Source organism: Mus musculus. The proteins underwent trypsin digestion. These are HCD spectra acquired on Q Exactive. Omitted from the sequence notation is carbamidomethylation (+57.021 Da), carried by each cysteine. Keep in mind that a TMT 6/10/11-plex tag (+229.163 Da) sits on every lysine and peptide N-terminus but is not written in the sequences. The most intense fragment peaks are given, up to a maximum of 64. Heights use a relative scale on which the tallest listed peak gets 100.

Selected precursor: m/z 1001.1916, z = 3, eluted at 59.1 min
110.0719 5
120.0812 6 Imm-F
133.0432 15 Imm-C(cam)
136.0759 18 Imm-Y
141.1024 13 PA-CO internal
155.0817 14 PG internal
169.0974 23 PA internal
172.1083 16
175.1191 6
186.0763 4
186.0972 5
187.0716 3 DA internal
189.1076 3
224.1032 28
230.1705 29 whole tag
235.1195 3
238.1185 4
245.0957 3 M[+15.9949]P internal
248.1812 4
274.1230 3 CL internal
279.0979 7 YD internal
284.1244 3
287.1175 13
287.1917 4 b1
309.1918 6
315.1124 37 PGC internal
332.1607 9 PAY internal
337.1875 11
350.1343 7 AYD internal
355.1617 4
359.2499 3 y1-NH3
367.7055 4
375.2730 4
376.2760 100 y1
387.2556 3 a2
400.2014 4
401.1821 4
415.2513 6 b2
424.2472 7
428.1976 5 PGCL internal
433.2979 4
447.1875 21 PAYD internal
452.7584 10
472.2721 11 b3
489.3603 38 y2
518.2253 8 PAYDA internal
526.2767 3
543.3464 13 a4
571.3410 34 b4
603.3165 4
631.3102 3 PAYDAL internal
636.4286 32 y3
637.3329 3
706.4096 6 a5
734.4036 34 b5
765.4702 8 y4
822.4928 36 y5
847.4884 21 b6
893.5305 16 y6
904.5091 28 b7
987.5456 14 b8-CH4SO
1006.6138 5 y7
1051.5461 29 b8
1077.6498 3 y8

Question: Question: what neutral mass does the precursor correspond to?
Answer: 3000.553 Da, i.e. (m/z − 1.00728) × 3.

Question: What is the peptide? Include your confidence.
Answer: GQGVYLGM[+15.9949]PGCLPAYDALAGEFIK [high, 99%]

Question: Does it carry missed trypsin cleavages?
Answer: Zero.